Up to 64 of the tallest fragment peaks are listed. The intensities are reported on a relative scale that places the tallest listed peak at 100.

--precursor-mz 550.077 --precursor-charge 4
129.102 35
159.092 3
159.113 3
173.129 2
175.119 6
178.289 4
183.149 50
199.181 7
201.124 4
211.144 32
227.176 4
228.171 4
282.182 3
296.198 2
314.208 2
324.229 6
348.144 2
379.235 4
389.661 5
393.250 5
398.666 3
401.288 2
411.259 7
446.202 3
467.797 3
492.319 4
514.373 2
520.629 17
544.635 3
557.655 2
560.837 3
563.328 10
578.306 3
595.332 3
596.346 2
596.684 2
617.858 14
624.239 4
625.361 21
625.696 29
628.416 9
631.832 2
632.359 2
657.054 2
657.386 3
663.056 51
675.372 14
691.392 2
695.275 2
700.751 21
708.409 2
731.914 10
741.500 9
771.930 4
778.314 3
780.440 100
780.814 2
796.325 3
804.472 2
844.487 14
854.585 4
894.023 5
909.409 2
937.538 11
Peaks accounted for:
m/z 159.092: immonium W
m/z 173.129: int. IS-CO
m/z 175.119: y1+
m/z 183.149: a2+
m/z 199.181: int. LI-CO
m/z 201.124: int. IS
m/z 211.144: b2+
m/z 227.176: int. LI
m/z 228.171: int. VK
m/z 296.198: int. LIS-H2O
m/z 314.208: int. LIS
m/z 324.229: b3+
m/z 393.250: b4-H2O+
m/z 411.259: b4+
m/z 467.797: y7++
m/z 492.319: b5-H2O+
m/z 520.629: y12+++
m/z 560.837: y8++
m/z 563.328: y13+++
m/z 578.306: y4-NH3+
m/z 595.332: y4+
m/z 596.346: y14+++
m/z 596.684: y14+++ 13C
m/z 617.858: y9++
m/z 625.361: y15+++
m/z 625.696: y15+++ 13C
m/z 632.359: b11++
m/z 663.056: y16+++
m/z 675.372: y10++
m/z 691.392: y5-NH3+
m/z 700.751: y17+++
m/z 731.914: y11++
m/z 771.930: y12-NH3++
m/z 780.440: y12++
m/z 804.472: y6-NH3+
m/z 844.487: y13++
m/z 894.023: y14++
m/z 937.538: y15++
Peptide: PLISVKPLDNWLLIYTRR, 99%
Molecular formula: C104H169N27O25; Monoisotopic mass: 2196.2783 Da; Source protein: Piwi-like protein 1 (Piwil1, Q9JMB7); Location: 487-504; Organism: Mus musculus; Measured neutral mass: 2196.279 Da; Termini: one end was not made by the enzyme; Stretches of unproven order: Y15-R17

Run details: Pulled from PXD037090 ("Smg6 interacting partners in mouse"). Sample: Mus musculus. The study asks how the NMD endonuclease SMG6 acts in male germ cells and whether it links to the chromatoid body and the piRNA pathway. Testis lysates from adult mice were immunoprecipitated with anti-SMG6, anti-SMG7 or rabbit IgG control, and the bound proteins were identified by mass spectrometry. Experimental condition: material: chromatoid body from testis; genotype: control (Smg6 floxed, Ngn3-Cre negative); extract: DDX4 immunoprecipitation (chromatoid body isolation). The digest was prepared with trypsin. Instrument: LTQ Orbitrap Elite; fragmentation: HCD.